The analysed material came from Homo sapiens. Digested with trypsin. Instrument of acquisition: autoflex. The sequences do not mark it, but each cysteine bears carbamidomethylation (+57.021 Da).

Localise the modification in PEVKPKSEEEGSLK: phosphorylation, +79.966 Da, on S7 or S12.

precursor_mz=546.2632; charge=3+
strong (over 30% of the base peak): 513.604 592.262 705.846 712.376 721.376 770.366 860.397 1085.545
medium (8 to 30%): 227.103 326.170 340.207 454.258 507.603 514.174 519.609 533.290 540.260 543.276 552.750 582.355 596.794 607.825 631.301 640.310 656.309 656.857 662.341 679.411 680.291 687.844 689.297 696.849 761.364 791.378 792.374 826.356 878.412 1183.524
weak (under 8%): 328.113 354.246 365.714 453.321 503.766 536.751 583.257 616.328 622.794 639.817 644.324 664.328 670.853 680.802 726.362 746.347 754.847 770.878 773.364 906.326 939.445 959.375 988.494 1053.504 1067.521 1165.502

Fits S7, not S12: y5+ at 533.290, b9++ at 552.750 and y7+ at 791.378. The answer is S7, corresponding to PEVKPKS[Phospho]EEEGSLK.

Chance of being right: 0.99
Ions assigned: 227.103 [b2+], 326.170 [b3+], 340.207 [b6++], 354.246 [internal KPK], 454.258 [b4+], 503.766 [b9-H3PO4++], 513.604 [p-H3PO4+++], 533.290 [y5+], 540.260 [p-H2O+++], 543.276 [y10-H3PO4++], 552.750 [b9++], 583.257 [y10-H2O++], 592.262 [y10++], 596.794 [b11-H3PO4++], 640.310 [b12-H3PO4++], 644.324 [y6-H2O+], 656.309 [y11++], 656.857 [y12-H3PO4++], 679.411 [b6+], 680.291 [b12-H2O++], 689.297 [b12++], 696.849 [b13-H3PO4++], 705.846 [y12++], 721.376 [y13-H3PO4++], 761.364 [y13-H2O++], 770.366 [y13++], 773.364 [y7-H2O+], 791.378 [y7+], 860.397 [y8-H3PO4+], 988.494 [y9-H3PO4+], 1085.545 [y10-H3PO4+], 1165.502 [y10-H2O+], 1183.524 [y10+]